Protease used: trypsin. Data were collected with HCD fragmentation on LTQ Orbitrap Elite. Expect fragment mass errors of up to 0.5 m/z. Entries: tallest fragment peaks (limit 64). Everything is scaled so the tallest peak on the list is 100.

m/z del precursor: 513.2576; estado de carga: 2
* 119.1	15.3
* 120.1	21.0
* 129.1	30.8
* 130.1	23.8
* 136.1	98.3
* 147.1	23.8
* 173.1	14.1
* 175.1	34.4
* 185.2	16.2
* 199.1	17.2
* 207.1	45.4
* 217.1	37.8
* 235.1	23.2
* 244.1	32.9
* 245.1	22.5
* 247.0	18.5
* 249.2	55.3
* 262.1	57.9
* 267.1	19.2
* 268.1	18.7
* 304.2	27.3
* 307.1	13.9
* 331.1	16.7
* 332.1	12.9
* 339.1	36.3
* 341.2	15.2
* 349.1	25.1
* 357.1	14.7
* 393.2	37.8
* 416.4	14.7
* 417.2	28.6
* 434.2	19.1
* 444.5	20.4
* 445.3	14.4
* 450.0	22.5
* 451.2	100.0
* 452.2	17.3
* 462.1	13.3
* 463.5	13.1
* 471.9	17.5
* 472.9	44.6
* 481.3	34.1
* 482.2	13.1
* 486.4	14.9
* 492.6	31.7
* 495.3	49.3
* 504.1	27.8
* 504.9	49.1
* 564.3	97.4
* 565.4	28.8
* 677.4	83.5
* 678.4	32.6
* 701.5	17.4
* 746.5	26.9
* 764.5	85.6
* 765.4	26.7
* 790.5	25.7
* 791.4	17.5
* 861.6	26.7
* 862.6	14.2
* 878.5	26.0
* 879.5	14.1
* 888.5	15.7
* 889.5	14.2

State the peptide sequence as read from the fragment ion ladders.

The precursor's neutral mass is 1024.501 Da, given m/z 513.2576 and charge 2+.

Here is the y series, read from the C-terminus and starting from water plus a proton (19.018):
y1 175.1: +156.1 = R
y2 304.2: +129.1 = E
y3 451.2: +147.0 = F
y4 564.3: +113.1 = L/I
y5 677.4: +113.1 = L/I
y6 764.5: +87.1 = S
y7 878.5: +114.0 = N
Subtract the last y ion from the whole peptide (MH+): 147.0 = perhaps F, or M(+15.99)

b ions read from the N-terminal end; the starting point is a proton (1.007):
b2 262.1: +261.1 = a gap that may be F + N, or M(+15.99) + N (this step gives no order)
b3 349.1: +87.0 = S

These singly charged ions give only part of the sequence: (147.0 Da)NSLLFER. I and L are not distinguished.

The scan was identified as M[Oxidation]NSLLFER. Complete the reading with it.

147.0 Da is M[Oxidation], whose residues add up to 147.035.
The whole peptide comes to 1024.501 Da, against 1024.501 measured.

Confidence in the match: 0.99
Fragment ions: 120.1: imm(F); 175.1: y1; 244.1: b2-H2O; 262.1: b2; 304.2: y2; 331.1: b3-H2O; 339.1: y5²⁺; 349.1: b3; 434.2: y3-NH3 or a4; 451.2: y3; 452.2: y3+i; 564.3: y4; 565.4: y4+i; 677.4: y5; 678.4: y5+i; 764.5: y6; 765.4: y6+i; 878.5: y7; 879.5: y7+i